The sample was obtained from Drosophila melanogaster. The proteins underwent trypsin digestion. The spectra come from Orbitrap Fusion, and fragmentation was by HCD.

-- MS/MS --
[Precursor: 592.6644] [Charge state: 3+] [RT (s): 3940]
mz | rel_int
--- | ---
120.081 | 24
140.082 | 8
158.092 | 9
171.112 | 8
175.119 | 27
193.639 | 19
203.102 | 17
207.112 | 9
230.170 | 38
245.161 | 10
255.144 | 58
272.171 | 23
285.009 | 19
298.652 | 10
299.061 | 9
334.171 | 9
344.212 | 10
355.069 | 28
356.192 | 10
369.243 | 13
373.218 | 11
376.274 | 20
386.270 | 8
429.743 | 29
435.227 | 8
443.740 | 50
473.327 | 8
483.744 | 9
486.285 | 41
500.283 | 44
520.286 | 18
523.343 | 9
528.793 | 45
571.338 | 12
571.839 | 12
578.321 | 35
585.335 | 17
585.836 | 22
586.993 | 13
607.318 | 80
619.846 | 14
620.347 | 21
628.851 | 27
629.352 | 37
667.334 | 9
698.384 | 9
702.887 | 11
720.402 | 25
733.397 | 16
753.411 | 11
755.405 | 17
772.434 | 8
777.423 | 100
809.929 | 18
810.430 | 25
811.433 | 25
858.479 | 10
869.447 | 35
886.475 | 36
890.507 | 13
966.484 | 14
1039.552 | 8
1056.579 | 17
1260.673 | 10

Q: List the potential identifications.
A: {"[TMT6plex]-RMPTGNIGISFTPR": "firm"}

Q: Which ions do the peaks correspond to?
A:
- 777.423: y(7)
- 607.318: y(5)
- 255.144: y(2)-NH3
- 443.740: b(6)++
- 528.793: b(8)++
- 500.283: b(7)++
- 230.170: cleaved tag
- 629.352: b(10)++ 13C
- 886.475: b(6)
- 869.447: b(6)-NH3
- 175.119: y(1)
- 628.851: b(10)++
- 720.402: y(6)
- 120.081: F immonium
- 272.171: y(2)
- 585.836: b(9)++ 13C
- 193.639: b(1)++
- 520.286: y(4)
- 755.405: b(5)-NH3
- 585.335: b(9)++
- 1056.579: b(8)
- 619.846: b(10)-H2O++
- 890.507: y(8)
- 373.218: y(3)
- 858.479: a(6)
- 356.192: y(3)-NH3
- 158.092: y(1)-NH3
- 698.384: b(4)-NH3
- 435.227: b(6)-NH3++
- 171.112: int(IG)
- 386.270: b(1)
- 1039.552: b(8)-NH3
- 772.434: b(5)

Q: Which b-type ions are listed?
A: b1, b5, b6, b7, b8, b9 and b10.